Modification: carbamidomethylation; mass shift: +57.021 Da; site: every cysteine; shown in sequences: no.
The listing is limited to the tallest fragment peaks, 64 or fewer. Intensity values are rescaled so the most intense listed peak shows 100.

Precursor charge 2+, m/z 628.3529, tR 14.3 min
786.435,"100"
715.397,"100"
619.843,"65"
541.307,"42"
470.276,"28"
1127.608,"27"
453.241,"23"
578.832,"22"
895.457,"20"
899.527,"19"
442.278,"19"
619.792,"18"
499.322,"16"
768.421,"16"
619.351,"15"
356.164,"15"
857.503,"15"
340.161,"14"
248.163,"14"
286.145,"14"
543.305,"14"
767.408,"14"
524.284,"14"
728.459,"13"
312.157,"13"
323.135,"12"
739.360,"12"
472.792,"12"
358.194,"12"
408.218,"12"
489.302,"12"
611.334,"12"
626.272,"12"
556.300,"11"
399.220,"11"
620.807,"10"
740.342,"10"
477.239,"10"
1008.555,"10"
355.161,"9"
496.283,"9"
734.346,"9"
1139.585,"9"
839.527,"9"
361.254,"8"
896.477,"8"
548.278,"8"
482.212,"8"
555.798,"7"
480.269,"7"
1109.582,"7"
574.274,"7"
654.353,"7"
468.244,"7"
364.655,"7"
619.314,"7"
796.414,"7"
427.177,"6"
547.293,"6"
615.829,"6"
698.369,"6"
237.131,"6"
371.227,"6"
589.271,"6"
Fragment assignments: y2 248.163, b3-NH3 340.161, int PEQ 355.161, a4 442.278, b4-NH3 453.241, int PEQI 468.244, b4 470.276, y4 489.302, b5-NH3 524.284, b5 541.307, y10-NH3 2+ 555.798, precursor-H2O 2+ 619.351, precursor-NH3 2+ 619.843, y6-NH3 698.369, y6 715.397, b7 767.408, y7-H2O 768.421, y7 786.435, b8 895.457, y8 899.527, b9 1008.555, b10 1109.582, y10 1127.608
Leading candidate: KNNIAPEQITK 99%
Modified residues: none; Theoretical neutral mass: 1254.6932 Da; Matched intensity: 58%; Bond coverage: 8 of 10; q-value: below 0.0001; Neutral mass: 1254.691 Da; Residues whose order the peaks leave open: P6-E7

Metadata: Source organism: Flavobacterium sp. F52. Sample details: strain: DSM2064 (UW101); material: whole cells; medium: minimal A medium with xyloglucan. The digestion used trypsin. MS/MS acquired on Orbitrap Fusion.